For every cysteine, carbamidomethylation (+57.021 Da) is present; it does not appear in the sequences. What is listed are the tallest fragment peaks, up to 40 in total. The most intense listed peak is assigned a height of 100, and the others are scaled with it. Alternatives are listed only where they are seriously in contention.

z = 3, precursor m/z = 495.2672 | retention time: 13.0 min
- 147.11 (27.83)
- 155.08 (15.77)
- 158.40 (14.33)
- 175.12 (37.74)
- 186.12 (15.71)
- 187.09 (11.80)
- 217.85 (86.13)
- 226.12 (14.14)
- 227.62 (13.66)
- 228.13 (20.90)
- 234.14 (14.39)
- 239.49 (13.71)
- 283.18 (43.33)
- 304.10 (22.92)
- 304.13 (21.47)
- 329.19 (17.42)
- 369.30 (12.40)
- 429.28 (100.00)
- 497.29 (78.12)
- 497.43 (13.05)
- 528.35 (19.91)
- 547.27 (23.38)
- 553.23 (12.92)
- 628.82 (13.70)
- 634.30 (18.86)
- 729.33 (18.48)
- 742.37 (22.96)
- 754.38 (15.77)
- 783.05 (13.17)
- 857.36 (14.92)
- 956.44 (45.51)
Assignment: VQRPSEGSDVPGKK (0.90)
Modified residues: none | Elemental formula: C62H106N20O22 | Mass error: +0.5 ppm | Intensity explained: 34% | Cleavages seen: 5 of 13 | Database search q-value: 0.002 | Source protein: Transport and Golgi organization protein 1 homolog (MIA3, Q0VC16) | Protein's organism: Bos taurus | Precursor neutral mass: 1482.780 Da
Interpreted peaks: y1 = 147.11 | y4 = 429.28 | y5 = 528.35 | b2 = 228.13 | b7 = 754.38 | b9 = 956.44 | int. PGK = 283.18

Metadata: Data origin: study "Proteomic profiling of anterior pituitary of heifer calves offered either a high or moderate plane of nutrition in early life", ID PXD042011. organism=Bos taurus. Experimental condition: material: anterior pituitary; time: 21 weeks of age. Protease for the digest: trypsin. Precursors were fragmented using HCD; instrument: Q Exactive HF.